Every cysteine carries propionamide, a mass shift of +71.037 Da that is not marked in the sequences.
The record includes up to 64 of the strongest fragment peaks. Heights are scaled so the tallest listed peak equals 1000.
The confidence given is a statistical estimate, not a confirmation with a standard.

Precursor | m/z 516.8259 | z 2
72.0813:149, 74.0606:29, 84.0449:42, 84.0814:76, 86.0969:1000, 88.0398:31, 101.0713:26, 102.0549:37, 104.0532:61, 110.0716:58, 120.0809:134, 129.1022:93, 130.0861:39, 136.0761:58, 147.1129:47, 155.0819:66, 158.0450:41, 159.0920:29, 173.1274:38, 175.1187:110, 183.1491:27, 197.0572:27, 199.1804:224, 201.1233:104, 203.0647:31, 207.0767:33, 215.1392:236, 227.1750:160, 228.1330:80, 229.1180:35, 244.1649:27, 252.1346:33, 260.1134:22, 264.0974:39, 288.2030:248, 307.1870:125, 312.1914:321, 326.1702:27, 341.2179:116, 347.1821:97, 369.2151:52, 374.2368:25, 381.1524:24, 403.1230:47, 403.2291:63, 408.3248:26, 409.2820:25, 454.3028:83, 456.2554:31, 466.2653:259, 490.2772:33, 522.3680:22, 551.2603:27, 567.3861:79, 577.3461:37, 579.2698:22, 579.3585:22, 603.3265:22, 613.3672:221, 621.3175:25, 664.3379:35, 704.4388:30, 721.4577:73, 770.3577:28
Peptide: LILNLPGPPV (secure, 99%)
Monoisotopic mass: 1031.6379 Da
Matched intensity: 54%
Bond coverage: 6 of 9
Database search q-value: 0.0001
Precursor neutral mass: 1031.637 Da
Residues the ladder does not order: L3-N4, P9-V10
Assignments: 72.0813 [imm(V)], 86.0969 [imm(L/I)], 155.0819 [internal PG], 199.1804 [a2], 215.1392 [y2], 227.1750 [b2], 228.1330 [internal LN], 252.1346 [internal PGP], 312.1914 [y3], 341.2179 [internal ILN], 369.2151 [y4], 454.3028 [b4], 466.2653 [y5], 567.3861 [b5], 704.4388 [b7-17], 721.4577 [b7]

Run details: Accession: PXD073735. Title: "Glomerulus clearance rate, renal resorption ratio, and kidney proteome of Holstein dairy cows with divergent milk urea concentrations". The sample derives from Bos taurus. Peptides were produced with trypsin as the protease. These spectra were measured on Q Exactive HF.